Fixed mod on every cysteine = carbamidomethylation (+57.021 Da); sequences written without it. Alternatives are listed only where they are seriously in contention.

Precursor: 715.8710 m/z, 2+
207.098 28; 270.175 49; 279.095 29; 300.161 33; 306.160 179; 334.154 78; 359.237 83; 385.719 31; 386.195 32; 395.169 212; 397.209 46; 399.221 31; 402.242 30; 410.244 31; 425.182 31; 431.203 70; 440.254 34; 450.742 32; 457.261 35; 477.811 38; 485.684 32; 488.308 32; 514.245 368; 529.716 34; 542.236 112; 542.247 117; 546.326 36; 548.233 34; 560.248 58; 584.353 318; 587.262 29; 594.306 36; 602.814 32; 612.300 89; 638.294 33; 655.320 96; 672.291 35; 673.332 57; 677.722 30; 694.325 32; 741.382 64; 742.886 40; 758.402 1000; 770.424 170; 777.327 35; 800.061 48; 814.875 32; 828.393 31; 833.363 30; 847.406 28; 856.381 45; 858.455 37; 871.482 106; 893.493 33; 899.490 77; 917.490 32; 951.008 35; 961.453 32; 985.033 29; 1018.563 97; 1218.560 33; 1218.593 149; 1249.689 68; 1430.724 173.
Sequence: EPWFIPDATNLK (confidence 90%)
Mods: none
Formula: C68H99N15O19
Theoretical neutral mass: 1429.7242 Da
Cleavages seen: 5 of 11
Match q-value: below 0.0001
Measured neutral mass: 1429.727 Da
Order not fixed by the main ion series: E1-P2, P6-D7, A8-K12
Identified fragments: {"395.169": "b3-H2O", "397.209": "IPDA internal", "431.203": "PWF internal", "542.236": "b4-H2O", "546.326": "y5", "560.248": "b4", "594.306": "y10-NH3^2", "602.814": "y10^2", "612.300": "PDATNL internal", "655.320": "b5-H2O", "673.332": "b5", "741.382": "y7-NH3", "758.402": "y7", "871.482": "y8", "1018.563": "y9", "1430.724": "parent"}

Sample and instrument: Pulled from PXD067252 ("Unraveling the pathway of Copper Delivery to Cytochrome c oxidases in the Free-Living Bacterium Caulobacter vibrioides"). Taxonomy: Caulobacter vibrioides NA1000. The sample: strain: NA1000; material: whole cells. Proteins were subjected to digestion with trypsin. Instrument used: timsTOF Pro.